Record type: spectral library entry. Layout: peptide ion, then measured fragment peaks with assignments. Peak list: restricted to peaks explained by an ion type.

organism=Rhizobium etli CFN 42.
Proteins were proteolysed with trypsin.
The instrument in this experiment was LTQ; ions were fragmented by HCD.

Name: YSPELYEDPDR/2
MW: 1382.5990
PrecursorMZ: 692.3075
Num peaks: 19
136.076 27 immonium Y
175.119 54 y1
199.108 30 internal PE-CO
223.108 26 a2
227.103 74 internal PE
251.103 15 b2
314.133 7 internal SPE
340.188 36 internal PEL
370.173 6 y3-NH3
387.199 100 y3
502.226 20 y4
558.256 6 y9-H2O++
567.260 71 y9++
631.270 35 y5
747.321 15 internal PELYED
794.333 83 y6
907.416 94 y7
1036.459 46 y8
1133.514 58 y9
How sure: 99%

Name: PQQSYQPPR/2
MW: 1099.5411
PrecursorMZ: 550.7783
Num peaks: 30
136.076 2 immonium Y
175.119 12 y1
198.124 16 a2
226.119 57 b2
257.125 3 internal QQ
272.172 4 y2
326.183 2 a3
337.150 3 b3-NH3
351.215 2 y3-H2O
352.199 7 y3-NH3
354.178 16 b3
369.225 49 y3
379.162 2 internal QSY
429.217 3 y7-H2O++
441.210 4 b4
480.258 2 y4-NH3
493.247 22 y8-H2O++
497.284 11 y4
502.252 2 y8++
541.773 2 precursor-H2O++
542.266 20 precursor-NH3++
604.272 2 b5
660.348 15 y5
732.335 4 b6
747.379 48 y6
857.427 7 y7-H2O
858.412 12 y7-NH3
875.438 100 y7
986.471 16 y8-NH3
1003.497 19 y8
How sure: 99%

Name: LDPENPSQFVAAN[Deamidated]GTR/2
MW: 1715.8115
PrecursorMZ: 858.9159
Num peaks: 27
175.119 12 y1
199.108 8 internal PE-CO
212.103 4 internal NP
216.098 4 internal SQ
227.103 20 internal PE
229.119 5 b2
244.093 5 internal EN
313.151 7 internal PSQ
315.131 4 internal AAN[Deamidated]G
333.189 19 y3
341.146 43 internal PEN
448.213 5 y4
519.254 7 y5
569.258 10 b5
574.789 6 y11++
590.290 18 y6
631.810 5 y12++
689.360 10 y7
735.853 4 y14-H2O++
736.351 4 y14-NH3++
744.859 29 y14++
836.428 23 y8
964.483 9 y9
1051.520 13 y10
1148.570 100 y11
1262.615 23 y12
1391.657 4 y13
How sure: 99%